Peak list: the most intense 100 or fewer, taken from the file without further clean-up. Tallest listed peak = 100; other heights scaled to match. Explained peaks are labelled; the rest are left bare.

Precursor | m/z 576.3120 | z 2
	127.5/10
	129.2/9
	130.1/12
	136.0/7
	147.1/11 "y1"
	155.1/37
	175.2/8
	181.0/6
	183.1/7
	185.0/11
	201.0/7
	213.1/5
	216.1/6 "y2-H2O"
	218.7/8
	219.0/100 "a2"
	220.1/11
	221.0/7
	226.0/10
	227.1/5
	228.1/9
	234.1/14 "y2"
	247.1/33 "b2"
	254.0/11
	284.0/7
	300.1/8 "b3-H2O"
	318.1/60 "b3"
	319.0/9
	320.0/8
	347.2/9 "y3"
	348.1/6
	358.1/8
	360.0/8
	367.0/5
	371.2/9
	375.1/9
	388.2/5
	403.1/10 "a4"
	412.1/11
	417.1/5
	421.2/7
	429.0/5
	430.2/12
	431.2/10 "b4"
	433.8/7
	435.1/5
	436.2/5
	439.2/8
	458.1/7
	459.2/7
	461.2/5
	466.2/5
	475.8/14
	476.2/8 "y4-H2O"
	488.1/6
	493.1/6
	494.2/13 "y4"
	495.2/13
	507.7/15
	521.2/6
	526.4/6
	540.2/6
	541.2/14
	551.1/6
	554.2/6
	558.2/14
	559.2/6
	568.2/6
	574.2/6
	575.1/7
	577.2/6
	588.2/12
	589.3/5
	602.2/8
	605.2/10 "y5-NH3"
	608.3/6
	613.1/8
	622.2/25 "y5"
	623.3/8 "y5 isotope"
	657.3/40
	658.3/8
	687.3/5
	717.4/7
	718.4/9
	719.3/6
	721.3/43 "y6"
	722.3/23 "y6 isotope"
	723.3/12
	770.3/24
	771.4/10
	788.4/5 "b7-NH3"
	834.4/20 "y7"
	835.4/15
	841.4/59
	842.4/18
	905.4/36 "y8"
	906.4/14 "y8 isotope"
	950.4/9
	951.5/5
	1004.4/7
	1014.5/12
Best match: M(ox)VAIVQM(ox)LSK
ID confidence: 0.99
Not ruled out: nothing close
Modified residues: oxidation on M1 and oxidation on M7 | Molecular formula: C49H90N12O15S2 | Calculated mass: 1150.6090 Da | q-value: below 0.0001 | From protein: Acetolactate synthase small subunit (Tery_1850, Q114G8) | Position in protein: 131-140 | Organism: Trichodesmium erythraeum | Observed mass: 1150.609 Da

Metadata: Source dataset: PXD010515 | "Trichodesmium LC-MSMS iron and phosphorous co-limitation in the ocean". Species sampled: Trichodesmium erythraeum IMS101. Sample details: strain: IMS101. The enzyme used for digestion was trypsin. Instrument: Orbitrap Fusion. Fragment m/z values are accurate only to about 0.5.